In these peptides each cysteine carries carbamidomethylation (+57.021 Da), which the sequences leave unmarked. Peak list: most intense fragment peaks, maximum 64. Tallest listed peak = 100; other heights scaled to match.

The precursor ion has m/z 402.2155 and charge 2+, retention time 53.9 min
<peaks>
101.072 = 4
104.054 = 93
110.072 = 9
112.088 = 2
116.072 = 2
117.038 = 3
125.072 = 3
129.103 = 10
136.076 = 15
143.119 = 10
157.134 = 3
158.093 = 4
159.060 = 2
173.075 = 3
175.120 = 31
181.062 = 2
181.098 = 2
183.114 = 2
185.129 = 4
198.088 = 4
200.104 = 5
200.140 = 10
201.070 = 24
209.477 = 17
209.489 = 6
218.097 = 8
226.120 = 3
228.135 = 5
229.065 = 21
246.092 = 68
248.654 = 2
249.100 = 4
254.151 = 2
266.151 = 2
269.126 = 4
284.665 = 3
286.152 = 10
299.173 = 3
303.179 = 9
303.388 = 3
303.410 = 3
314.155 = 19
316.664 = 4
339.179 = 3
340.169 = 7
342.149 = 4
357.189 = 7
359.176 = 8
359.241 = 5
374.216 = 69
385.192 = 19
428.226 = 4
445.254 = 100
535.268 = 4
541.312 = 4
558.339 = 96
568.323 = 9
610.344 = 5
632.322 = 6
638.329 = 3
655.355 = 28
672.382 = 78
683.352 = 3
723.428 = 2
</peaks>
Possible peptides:
#1 MNLAAQR [99%]
Formula: C32H58N12O10S
Theoretical neutral mass: 802.4120 Da
Matched intensity: 75%
Cleavages seen: 6 of 6
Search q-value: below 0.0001
Taxon: Drosophila melanogaster
Order not shown by the fragments: none
Fragment assignments: 101.072 = Q immonium, 104.054 = M immonium, 112.088 = R-NH3 immonium, 157.134 = internal LA-CO, 158.093 = y1-NH3, 175.120 = y1, 185.129 = internal LA, 200.104 = internal AQ, 200.140 = internal NL-CO, 218.097 = a2, 228.135 = internal NL, 229.065 = b2-NH3, 246.092 = b2, 286.152 = y2-NH3, 299.173 = internal NLA, 303.179 = y2, 342.149 = b3-NH3, 357.189 = y3-NH3, 359.176 = b3, 374.216 = y3, 428.226 = y4-NH3, 445.254 = y4, 541.312 = y5-NH3, 558.339 = y5, 655.355 = y6-NH3, 672.382 = y6

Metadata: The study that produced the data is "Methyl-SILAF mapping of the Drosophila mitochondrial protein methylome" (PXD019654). Sample origin: Drosophila melanogaster. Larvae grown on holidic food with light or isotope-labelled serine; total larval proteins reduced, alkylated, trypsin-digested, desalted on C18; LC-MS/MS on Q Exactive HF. Digestion was done with trypsin. Tandem mass spectra were obtained by HCD.